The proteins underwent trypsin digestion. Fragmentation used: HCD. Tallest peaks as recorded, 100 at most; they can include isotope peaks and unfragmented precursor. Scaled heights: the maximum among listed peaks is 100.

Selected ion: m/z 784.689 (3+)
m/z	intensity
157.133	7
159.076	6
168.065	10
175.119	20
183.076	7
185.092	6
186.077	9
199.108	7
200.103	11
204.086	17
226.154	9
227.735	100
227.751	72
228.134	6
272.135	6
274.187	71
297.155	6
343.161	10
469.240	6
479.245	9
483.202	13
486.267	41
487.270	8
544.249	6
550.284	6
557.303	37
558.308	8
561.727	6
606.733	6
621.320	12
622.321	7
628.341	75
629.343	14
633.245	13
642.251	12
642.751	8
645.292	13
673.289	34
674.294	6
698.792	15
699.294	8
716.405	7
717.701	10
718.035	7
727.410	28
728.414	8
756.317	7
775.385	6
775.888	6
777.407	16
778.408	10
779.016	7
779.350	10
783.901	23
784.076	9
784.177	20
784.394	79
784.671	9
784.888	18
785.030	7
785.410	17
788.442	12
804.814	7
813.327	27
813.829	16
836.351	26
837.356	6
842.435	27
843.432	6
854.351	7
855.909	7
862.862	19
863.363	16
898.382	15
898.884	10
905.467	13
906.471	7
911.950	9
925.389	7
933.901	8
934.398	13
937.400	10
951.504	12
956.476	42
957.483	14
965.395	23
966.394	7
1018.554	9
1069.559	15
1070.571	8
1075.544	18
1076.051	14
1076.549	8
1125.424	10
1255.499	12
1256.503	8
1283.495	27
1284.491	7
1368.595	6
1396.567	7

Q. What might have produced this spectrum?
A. RDQSGEYEC[Carbamidomethyl]SALNDVAAPDVR (firm)

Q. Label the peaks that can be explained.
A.
  175.119 y1
  274.187 y2
  486.267 y4
  557.303 y5
  628.341 y6
  727.410 y7
  842.435 y8
  956.476 y9
  1069.559 y10
  272.135 b2
  544.249 b5
  673.289 b6
  836.351 b7
  965.395 b8
  483.202 b8^2+
  1125.424 b9
  606.733 b10^2+
  1283.495 b11
  642.251 b11^2+
  1396.567 b12
  698.792 b12^2+
  813.327 b14^2+
  862.862 b15^2+
  898.382 b16^2+
  933.901 b17^2+
  469.240 y4-NH3
  633.245 b11-H2O^2+
  804.814 b14-NH3^2+
  854.351 b15-NH3^2+
  925.389 b17-NH3^2+
  645.292 a6
  937.400 a8
  1255.499 a11
  779.016 precursor-NH3^3+
  159.076 SA internal
  228.134 LN internal
  343.161 LND internal
  487.270 y4 13C
  558.308 y5 13C
  629.343 y6 13C
  642.751 b11^2+ 13C
  674.294 b6 13C
  699.294 b12^2+ 13C
  728.414 y7 13C
  779.350 precursor-NH3^3+ 13C
  813.829 b14^2+ 13C
  837.356 b7 13C
  843.432 y8 13C
  863.363 b15^2+ 13C
  898.884 b16^2+ 13C
  934.398 b17^2+ 13C
  957.483 y9 13C
  966.394 b8 13C
  1070.571 y10 13C
  1256.503 a11 13C
  1284.491 b11 13C

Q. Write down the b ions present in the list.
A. b2, b5, b6, b7, b8, b9, b10, b11, b12, b14, b15, b16 and b17.

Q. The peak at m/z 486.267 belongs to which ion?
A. At m/z 486.267 the ion is y4, which denotes the last 4 residues (PDVR), charge 1+.

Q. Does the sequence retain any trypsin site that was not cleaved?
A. The count is 1, after R1.

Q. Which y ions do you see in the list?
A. y1, y2, y4, y5, y6, y7, y8, y9 and y10.